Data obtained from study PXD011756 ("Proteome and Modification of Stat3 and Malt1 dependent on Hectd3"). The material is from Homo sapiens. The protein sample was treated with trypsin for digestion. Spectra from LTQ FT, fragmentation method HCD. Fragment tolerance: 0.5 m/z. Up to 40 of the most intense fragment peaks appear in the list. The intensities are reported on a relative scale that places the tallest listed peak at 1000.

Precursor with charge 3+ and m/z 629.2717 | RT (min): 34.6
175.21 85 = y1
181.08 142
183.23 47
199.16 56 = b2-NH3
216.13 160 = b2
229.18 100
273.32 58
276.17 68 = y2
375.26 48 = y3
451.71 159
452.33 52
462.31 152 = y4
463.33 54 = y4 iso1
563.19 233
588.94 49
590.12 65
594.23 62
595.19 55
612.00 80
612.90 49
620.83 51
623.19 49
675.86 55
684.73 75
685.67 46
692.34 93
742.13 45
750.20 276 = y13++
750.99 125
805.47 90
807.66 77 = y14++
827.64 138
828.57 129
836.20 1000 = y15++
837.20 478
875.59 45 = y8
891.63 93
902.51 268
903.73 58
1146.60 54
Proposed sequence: SQGDMQDLNGNNQSVTR plus a sodium ion in place of a proton (+21.982 Da), site not determined
Chance of being right: 90%
Protein match: Signal transducer and activator of transcription 3 (STAT3, P40763)